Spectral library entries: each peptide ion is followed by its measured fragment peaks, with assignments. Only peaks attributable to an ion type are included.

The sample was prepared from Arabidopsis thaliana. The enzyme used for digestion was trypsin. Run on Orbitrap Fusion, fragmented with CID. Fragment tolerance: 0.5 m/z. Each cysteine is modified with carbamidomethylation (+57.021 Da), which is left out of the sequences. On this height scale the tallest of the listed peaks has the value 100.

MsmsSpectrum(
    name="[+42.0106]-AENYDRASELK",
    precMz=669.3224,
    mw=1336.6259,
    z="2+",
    peaks={260.13: (15, "y(2)"), 548.23: (24, "y(9)++"), 617.32: (42, "b(5)-H2O"), 660.15: (100, "precursor-H2O++"), 703.46: (21, "y(6)"), 818.44: (28, "y(7)"), 1078.53: (61, "b(9)"), 1079.52: (26, "b(9) isotope"), 1191.76: (25, "b(10)"), 1192.61: (17, "b(10) isotope")}
)
Confidence: very strong

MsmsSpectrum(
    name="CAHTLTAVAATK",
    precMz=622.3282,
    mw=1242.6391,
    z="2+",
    peaks={369.30: (5, "b(3)"), 390.35: (6, "y(4)"), 489.34: (5, "y(5)"), 506.76: (53, "y(10)++"), 560.34: (6, "y(6)"), 565.27: (17, "b(5)-H2O"), 613.30: (100, "precursor-H2O++"), 661.48: (5, "y(7)"), 774.68: (8, "y(8)"), 854.40: (5, "b(8)"), 875.59: (19, "y(9)"), 876.50: (7, "y(9) isotope"), 996.68: (5, "b(10)")}
)
Confidence: very strong